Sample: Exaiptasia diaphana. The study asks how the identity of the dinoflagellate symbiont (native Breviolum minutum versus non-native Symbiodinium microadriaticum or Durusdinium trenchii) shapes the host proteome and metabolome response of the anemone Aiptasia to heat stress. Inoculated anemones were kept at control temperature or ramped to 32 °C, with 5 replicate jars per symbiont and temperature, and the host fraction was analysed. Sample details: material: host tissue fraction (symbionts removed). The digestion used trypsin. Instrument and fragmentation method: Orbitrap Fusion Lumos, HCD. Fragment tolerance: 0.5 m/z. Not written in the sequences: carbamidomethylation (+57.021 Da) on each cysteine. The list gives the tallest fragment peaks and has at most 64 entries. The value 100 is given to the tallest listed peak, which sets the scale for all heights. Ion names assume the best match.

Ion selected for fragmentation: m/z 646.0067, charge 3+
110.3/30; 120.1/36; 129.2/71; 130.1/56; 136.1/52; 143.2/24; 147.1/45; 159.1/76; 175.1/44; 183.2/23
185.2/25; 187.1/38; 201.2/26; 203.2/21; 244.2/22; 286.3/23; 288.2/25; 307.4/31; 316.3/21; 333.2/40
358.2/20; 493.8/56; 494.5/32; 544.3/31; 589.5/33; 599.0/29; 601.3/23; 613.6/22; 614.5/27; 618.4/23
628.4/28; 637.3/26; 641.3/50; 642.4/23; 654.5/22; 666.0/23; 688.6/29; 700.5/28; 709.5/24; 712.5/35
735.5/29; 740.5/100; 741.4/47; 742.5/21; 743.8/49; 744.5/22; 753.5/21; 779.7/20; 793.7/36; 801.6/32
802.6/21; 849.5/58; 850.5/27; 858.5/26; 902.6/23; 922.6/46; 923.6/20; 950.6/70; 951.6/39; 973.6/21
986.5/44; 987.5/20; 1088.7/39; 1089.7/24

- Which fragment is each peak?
  y_1+ (147.1) | y_2+ (333.2) | y_8+ (849.5) | y_9+ (986.5) | y_9++ (493.8) | y_11++ (599.0) | b_5+ (641.3) | b_6+ (740.5) | b_8+ (950.6) | b_9++ (544.3) | b_11++ (637.3) | b_12++ (666.0) | b_13++ (709.5) | y_1-H2O+ (129.2) | y_2-NH3+ (316.3) | b_11-H2O++ (628.4) | b_13-H2O++ (700.5) | imm(H) (110.3) | imm(Y) (136.1) | imm(W) (159.1) | b_5+ isotope (642.4) | b_6+ isotope (741.4) | y_8+ isotope (850.5) | b_8+ isotope (951.6) | y_9+ isotope (987.5)

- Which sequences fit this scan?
  * (-17.03)-QRYPIVPIHGEGSSVWK | 0.99

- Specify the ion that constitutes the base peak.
  Ion: b_6+. m/z: 740.5. Corresponds to the first 6 residues (QRYPIV), charge 1+.

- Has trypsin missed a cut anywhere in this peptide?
  Missed cleavages: 1; C-terminal to R2.

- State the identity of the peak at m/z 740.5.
  Identity of m/z 740.5: b_6+ - the first 6 residues (QRYPIV), charge 1+.

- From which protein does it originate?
  Uncharacterized protein (A0A913X4C4), residues 562 to 578.